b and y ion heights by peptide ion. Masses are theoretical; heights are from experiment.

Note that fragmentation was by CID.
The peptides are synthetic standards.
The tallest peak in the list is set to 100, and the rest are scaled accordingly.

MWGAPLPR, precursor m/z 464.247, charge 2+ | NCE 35
```
- 175.1190|2 (y(1)+)
- 241.6579|1 (y(4)++)
- 272.1717|3 (y(2)+)
- 277.1765|1 (y(5)++)
- 318.1271|51 (b(2)+)
- 375.1485|9 (b(3)+)
- 385.2558|1 (y(3)+)
- 398.7269|9 (y(7)++)
- 446.1856|50 (b(4)+)
- 482.3085|69 (y(4)+)
- 543.2384|1 (b(5)+)
- 553.3456|4 (y(5)+)
- 610.3671|100 (y(6)+)
- 656.3225|2 (b(6)+)
- 753.3752|4 (b(7)+)
- 796.4464|9 (y(7)+)
```

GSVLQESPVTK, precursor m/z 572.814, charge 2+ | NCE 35
```
- 244.1292|17 (b(3)+)
- 248.1605|20 (y(2)+)
- 266.1605|1 (y(5)++)
- 347.2289|3 (y(3)+)
- 357.2133|34 (b(4)+)
- 394.7111|4 (y(7)++)
- 444.2816|54 (y(4)+)
- 451.2531|36 (y(8)++)
- 485.2718|30 (b(5)+)
- 500.7873|27 (y(9)++)
- 531.3137|93 (y(5)+)
- 544.3033|8 (y(10)++)
- 614.3144|44 (b(6)+)
- 660.3563|89 (y(6)+)
- 701.3464|27 (b(7)+)
- 788.4149|100 (y(7)+)
- 798.3992|2 (b(8)+)
- 897.4677|33 (b(9)+)
- 901.4989|38 (y(8)+)
- 998.5153|18 (b(10)+)
- 1000.5673|2 (y(9)+)
- 1087.5994|1 (y(10)+)
```

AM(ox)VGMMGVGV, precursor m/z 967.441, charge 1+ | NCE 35
```
- 318.1482|1 (b(3)+)
- 331.1976|1 (y(4)+)
- 375.1697|1 (b(4)+)
- 462.2381|4 (y(5)+)
- 506.2101|4 (b(5)+)
- 593.2786|2 (y(6)+)
- 637.2506|15 (b(6)+)
- 650.3000|4 (y(7)+)
- 694.2721|14 (b(7)+)
- 749.3685|14 (y(8)+)
- 793.3405|100 (b(8)+)
- 850.3620|17 (b(9)+)
- 896.4039|1 (y(9)+)
```

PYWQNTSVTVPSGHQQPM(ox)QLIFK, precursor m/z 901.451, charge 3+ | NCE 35
```
- 261.1234|3 (b(2)+)
- 294.1812|4 (y(2)+)
- 324.7076|2 (y(5)++)
- 398.2253|1 (y(6)++)
- 407.2653|6 (y(3)+)
- 446.7517|1 (y(7)++)
- 447.2027|6 (b(3)+)
- 510.7810|1 (y(8)++)
- 520.3494|3 (y(4)+)
- 574.8102|3 (y(9)++)
- 575.2612|12 (b(4)+)
- 643.3397|3 (y(10)++)
- 648.4079|1 (y(5)+)
- 671.8505|3 (y(11)++)
- 689.3042|6 (b(5)+)
- 715.3665|2 (y(12)++)
- 763.8928|100 (y(13)++)
- 777.8704|5 (b(14)++)
- 790.3519|7 (b(6)+)
- 795.4433|4 (y(6)+)
- 813.4271|17 (y(14)++)
- 841.8997|6 (b(15)++)
- 863.9509|38 (y(15)++)
- 877.3839|9 (b(7)+)
- 892.4961|37 (y(7)+)
- 905.9290|2 (b(16)++)
- 913.4851|9 (y(16)++)
- 954.4554|2 (b(17)++)
- 957.0011|39 (y(17)++)
- 976.4523|3 (b(8)+)
- 1007.5250|31 (y(18)++)
- 1020.5547|8 (y(8)+)
- 1027.9730|2 (b(18)++)
- 1064.5464|47 (y(19)++)
- 1077.5000|5 (b(9)+)
- 1092.0023|2 (b(19)++)
- 1128.5757|16 (y(20)++)
- 1148.5444|9 (b(20)++)
- 1148.6133|9 (y(9)+)
- 1176.5684|7 (b(10)+)
- 1205.0864|9 (b(21)++)
- 1221.6154|64 (y(21)++)
- 1273.6212|1 (b(11)+)
- 1278.6206|4 (b(22)++)
- 1285.6721|3 (y(10)+)
- 1303.1470|5 (y(22)++)
- 1342.6936|3 (y(11)+)
- 1360.6532|2 (b(12)+)
- 1417.6747|1 (b(13)+)
- 1526.7784|17 (y(13)+)
- 1554.7335|3 (b(14)+)
- 1625.8468|1 (y(14)+)
- 1682.7921|1 (b(15)+)
- 1726.8945|1 (y(15)+)
- 1810.8507|1 (b(16)+)
- 1912.9950|1 (y(17)+)
```

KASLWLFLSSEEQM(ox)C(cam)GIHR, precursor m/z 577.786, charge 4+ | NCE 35
```
- 175.1190|2 (y(1)+)
- 200.1394|1 (b(2)+)
- 213.1346|2 (y(3)++)
- 263.7880|1 (y(6)+++)
- 287.1714|1 (b(3)+)
- 293.6710|2 (b(5)++)
- 306.4742|1 (y(7)+++)
- 312.1779|2 (y(2)+)
- 349.4884|1 (y(8)+++)
- 350.2130|10 (b(6)++)
- 392.5026|3 (y(9)+++)
- 395.1783|2 (y(6)++)
- 400.2554|4 (b(4)+)
- 421.5133|6 (y(10)+++)
- 423.7473|18 (b(7)++)
- 425.2619|3 (y(3)+)
- 450.5239|12 (y(11)+++)
- 459.2076|3 (y(7)++)
- 480.2893|23 (b(8)++)
- 482.2834|9 (y(4)+)
- 488.2186|20 (y(12)+++)
- 523.7289|17 (y(8)++)
- 523.8053|17 (b(9)++)
- 537.2415|31 (y(13)+++)
- 567.3213|11 (b(10)++)
- 586.3348|14 (b(5)+)
- 588.2502|12 (y(9)++)
- 631.7662|33 (y(10)++)
- 631.8426|33 (b(11)++)
- 636.9626|4 (y(15)+++)
- 675.2823|100 (y(11)++)
- 699.4188|30 (b(6)+)
- 703.6679|4 (y(17)+++)
- 727.3470|8 (y(18)+++)
- 731.8243|55 (y(12)++)
- 760.3932|6 (b(13)++)
- 789.3494|6 (y(6)+)
- 846.4872|17 (b(7)+)
- 861.9005|2 (y(14)++)
- 917.4080|1 (y(7)+)
- 942.4370|1 (b(16)++)
- 954.9402|2 (y(15)++)
- 959.5713|3 (b(8)+)
- 998.9790|1 (b(17)++)
- 1046.4506|1 (y(8)+)
- 1046.6033|1 (b(9)+)
- 1054.9983|1 (y(17)++)
- 1067.5084|1 (b(18)++)
- 1133.6354|1 (b(10)+)
- 1175.4932|1 (y(9)+)
- 1462.6414|1 (y(12)+)
```

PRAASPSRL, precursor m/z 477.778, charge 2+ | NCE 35
```
- 242.1373|2 (b(5)++)
- 254.1611|48 (b(2)+)
- 280.1635|2 (y(5)++)
- 288.2030|2 (y(2)+)
- 325.1983|11 (b(3)+)
- 334.1797|3 (b(7)++)
- 351.2007|3 (y(7)++)
- 375.2350|3 (y(3)+)
- 396.2354|11 (b(4)+)
- 412.2303|100 (b(8)++)
- 472.2878|9 (y(4)+)
- 483.2674|10 (b(5)+)
- 559.3198|14 (y(5)+)
- 630.3569|15 (y(6)+)
- 667.3522|16 (b(7)+)
- 701.3940|59 (y(7)+)
- 823.4533|1 (b(8)+)
- 857.4952|4 (y(8)+)
```

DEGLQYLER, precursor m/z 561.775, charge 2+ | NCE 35
```
- 175.1190|5 (y(1)+)
- 245.0768|27 (b(2)+)
- 302.0983|37 (b(3)+)
- 304.1616|22 (y(2)+)
- 354.6874|2 (y(5)++)
- 411.2294|1 (y(6)++)
- 415.1823|36 (b(4)+)
- 417.2456|21 (y(3)+)
- 439.7402|4 (y(7)++)
- 504.2614|4 (y(8)++)
- 543.2409|37 (b(5)+)
- 580.3090|61 (y(4)+)
- 706.3043|10 (b(6)+)
- 708.3675|100 (y(5)+)
- 819.3883|14 (b(7)+)
- 821.4516|9 (y(6)+)
- 878.4730|79 (y(7)+)
- 948.4309|8 (b(8)+)
```

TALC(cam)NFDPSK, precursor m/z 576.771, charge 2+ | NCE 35
```
- 173.0921|5 (b(2)+)
- 234.1448|3 (y(2)+)
- 286.1761|7 (b(3)+)
- 297.1501|1 (y(5)++)
- 331.1976|45 (y(3)+)
- 434.1869|4 (y(7)++)
- 446.2068|23 (b(4)+)
- 446.2245|23 (y(4)+)
- 490.7289|100 (y(8)++)
- 526.2475|4 (y(9)++)
- 560.2497|5 (b(5)+)
- 593.2930|9 (y(5)+)
- 707.3181|33 (b(6)+)
- 707.3359|33 (y(6)+)
- 822.3451|40 (b(7)+)
- 867.3665|48 (y(7)+)
- 919.3978|1 (b(8)+)
- 980.4506|38 (y(8)+)
- 1006.4299|3 (b(9)+)
- 1051.4877|1 (y(9)+)
```

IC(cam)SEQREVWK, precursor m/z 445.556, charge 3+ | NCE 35
```
- 147.1128|1 (y(1)+)
- 167.0997|1 (y(2)++)
- 274.1220|8 (b(2)+)
- 281.1552|1 (y(4)++)
- 333.1921|1 (y(2)+)
- 359.2057|1 (y(5)++)
- 361.1540|1 (b(3)+)
- 387.6818|1 (b(6)++)
- 423.2350|15 (y(6)++)
- 432.2605|2 (y(3)+)
- 452.2031|1 (b(7)++)
- 487.7563|2 (y(7)++)
- 490.1966|2 (b(4)+)
- 501.7373|1 (b(8)++)
- 531.2723|100 (y(8)++)
- 561.3031|1 (y(4)+)
- 594.7770|1 (b(9)++)
- 611.2877|99 (y(9)++)
- 618.2552|1 (b(5)+)
- 717.4042|1 (y(5)+)
- 774.3563|1 (b(6)+)
- 845.4628|1 (y(6)+)
- 903.3989|1 (b(7)+)
- 974.5054|1 (y(7)+)
- 1002.4673|1 (b(8)+)
```